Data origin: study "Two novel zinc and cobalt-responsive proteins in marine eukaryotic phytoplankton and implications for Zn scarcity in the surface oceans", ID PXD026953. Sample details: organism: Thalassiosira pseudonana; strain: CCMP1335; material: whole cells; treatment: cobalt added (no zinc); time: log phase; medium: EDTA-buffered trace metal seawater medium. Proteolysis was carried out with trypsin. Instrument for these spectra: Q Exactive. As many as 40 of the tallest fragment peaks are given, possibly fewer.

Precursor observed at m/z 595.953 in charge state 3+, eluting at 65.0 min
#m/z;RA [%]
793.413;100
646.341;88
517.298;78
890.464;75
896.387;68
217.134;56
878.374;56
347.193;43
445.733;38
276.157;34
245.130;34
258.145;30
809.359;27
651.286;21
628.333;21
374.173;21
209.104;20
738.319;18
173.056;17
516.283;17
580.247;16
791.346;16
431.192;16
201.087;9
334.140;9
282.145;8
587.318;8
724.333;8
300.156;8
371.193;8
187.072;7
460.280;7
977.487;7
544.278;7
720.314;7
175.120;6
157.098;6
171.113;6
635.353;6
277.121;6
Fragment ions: y2 (276.157), y3 (347.193), y4 (460.280), y5 (517.298), y6 (646.341), y7 (793.413), y8 (890.464), y8^2 (445.733), y9 (977.487), b2 (173.056), b6 (580.247), b7 (651.286), b8 (738.319), b9 (809.359), b10 (896.387), y2-H2O (258.145), y6-H2O (628.333), b8-H2O (720.314), b9-H2O (791.346), b10-H2O (878.374), GV internal (157.098), GL internal (171.113), EG internal (187.072), AE internal (201.087), HA internal (209.104), PF-CO internal (217.134), PF internal (245.130), FE internal (277.121), EGL-H2O internal (282.145), EGL internal (300.156), FEG internal (334.140), EGLA internal (371.193), PFE internal (374.173), PFEG internal (431.192), PFEGL internal (544.278)
Proposed peptide: GDNGVHASASPFEGLAEK
Match probability: 0.99
Elemental formula: C76H116N22O28 | Monoisotopic mass: 1784.8329 Da | Bond coverage: 12 of 17 | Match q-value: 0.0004 | Residues whose order the peaks leave open: G1-D2, N3-H6, E17-K18